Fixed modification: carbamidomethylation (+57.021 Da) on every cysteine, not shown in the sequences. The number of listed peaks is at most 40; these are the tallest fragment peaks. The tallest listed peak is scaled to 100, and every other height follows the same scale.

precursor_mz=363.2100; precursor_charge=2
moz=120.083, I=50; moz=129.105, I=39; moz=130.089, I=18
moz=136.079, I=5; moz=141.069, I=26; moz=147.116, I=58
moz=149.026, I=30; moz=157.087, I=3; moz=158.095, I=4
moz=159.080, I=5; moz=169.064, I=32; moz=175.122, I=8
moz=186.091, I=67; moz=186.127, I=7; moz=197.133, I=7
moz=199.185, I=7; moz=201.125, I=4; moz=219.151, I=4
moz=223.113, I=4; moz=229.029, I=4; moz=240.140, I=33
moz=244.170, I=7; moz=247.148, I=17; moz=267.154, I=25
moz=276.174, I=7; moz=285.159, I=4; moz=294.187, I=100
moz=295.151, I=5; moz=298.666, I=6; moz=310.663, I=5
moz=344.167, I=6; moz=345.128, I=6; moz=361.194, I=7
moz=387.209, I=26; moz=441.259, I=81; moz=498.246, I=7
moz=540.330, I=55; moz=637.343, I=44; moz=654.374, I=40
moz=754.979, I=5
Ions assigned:
* 120.083 = imm F
* 147.116 = y1
* 267.154 = b3-H2O
* 294.187 = y2
* 637.343 = y5-NH3
* 654.374 = y5
What it could be:
- ARGFFK 80%
- something unlisted 20%
Precursor neutral mass: 724.405 Da

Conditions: The material is from Homo sapiens. enzyme=trypsin. Frag. method: HCD.